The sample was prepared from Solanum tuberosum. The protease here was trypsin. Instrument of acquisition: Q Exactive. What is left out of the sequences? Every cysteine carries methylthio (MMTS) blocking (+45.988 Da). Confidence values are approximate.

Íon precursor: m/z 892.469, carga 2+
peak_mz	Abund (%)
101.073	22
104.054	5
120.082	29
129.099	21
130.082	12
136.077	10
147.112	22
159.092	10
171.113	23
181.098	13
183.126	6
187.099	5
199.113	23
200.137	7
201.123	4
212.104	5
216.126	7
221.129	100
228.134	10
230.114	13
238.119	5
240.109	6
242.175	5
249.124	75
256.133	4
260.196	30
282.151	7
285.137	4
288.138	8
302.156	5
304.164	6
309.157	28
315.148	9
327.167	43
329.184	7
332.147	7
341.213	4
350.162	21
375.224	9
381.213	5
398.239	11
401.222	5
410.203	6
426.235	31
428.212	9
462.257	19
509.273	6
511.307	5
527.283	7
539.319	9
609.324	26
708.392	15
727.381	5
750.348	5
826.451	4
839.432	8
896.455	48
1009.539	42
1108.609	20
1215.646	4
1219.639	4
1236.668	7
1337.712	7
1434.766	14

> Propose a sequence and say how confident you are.
1) TFTPTQVLGMVFSDLK (confidence 99%)

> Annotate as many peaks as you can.
* 147.112 = y1
* 260.196 = y2
* 375.224 = y3
* 462.257 = y4
* 609.324 = y5
* 708.392 = y6
* 839.432 = y7
* 896.455 = y8
* 1009.539 = y9
* 1108.609 = y10
* 1236.668 = y11
* 1337.712 = y12
* 1434.766 = y13
* 249.124 = b2
* 1219.639 = y11-NH3
* 221.129 = a2
* 171.113 = int(LG)
* 212.104 = int(TQ-H2O)
* 228.134 = int(QV)
* 230.114 = int(TQ)
* 288.138 = int(GMV)
* 302.156 = int(LGM)
* 309.157 = int(PTQ-H2O)
* 327.167 = int(PTQ)
* 329.184 = int(TQV)
* 398.239 = int(QVLG)
* 401.222 = int(VLGM)
* 426.235 = int(PTQV)
* 428.212 = int(TPTQ)
* 539.319 = int(PTQVL)
* 104.054 = immonium M
* 120.082 = immonium F

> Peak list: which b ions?
b2.

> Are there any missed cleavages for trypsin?
Zero missed sites.